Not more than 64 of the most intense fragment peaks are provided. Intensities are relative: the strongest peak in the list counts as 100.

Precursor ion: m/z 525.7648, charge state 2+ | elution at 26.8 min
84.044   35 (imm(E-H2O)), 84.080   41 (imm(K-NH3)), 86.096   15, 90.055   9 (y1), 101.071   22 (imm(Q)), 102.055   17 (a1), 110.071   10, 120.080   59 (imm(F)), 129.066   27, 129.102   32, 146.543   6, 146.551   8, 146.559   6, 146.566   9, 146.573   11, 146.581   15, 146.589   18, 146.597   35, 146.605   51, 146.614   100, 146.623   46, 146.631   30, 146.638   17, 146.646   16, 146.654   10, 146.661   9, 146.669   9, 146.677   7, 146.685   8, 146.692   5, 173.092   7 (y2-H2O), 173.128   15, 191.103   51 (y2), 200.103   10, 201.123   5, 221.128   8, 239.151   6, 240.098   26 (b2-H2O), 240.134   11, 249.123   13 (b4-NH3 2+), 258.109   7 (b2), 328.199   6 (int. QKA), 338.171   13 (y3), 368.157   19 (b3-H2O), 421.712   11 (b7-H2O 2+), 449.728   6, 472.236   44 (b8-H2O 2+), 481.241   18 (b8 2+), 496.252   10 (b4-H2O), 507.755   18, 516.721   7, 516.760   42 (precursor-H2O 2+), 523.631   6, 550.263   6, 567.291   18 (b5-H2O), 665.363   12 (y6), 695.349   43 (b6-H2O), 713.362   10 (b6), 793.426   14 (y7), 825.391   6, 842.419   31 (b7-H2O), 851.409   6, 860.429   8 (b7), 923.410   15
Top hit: EQQKAQFTA
Match confidence: 0.99
Precursor error: +0.8 ppm
Share of listed intensity explained: 48%
Bond coverage: 5 of 8
Precursor neutral mass: 1049.515 Da
Residues whose order the peaks leave open: E1-Q2, K4-Q6

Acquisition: organism=Homo sapiens. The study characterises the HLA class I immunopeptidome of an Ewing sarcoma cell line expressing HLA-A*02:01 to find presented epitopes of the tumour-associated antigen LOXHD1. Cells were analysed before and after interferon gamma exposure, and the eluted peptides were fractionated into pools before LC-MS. Experimental condition: run type: fraction series; strain: SK-N-MC expressing HLA-A*02:01; material: cells; health: Ewing sarcoma; treatment: interferon gamma; dose: 100 IU/mL; time: 24 h; extract: HLA class I peptides (bb7.2 immunoprecipitation); fraction: 10. Sample preparation did not include digestion with a protease. Peptides were fragmented with HCD and the spectra were recorded on Orbitrap Fusion.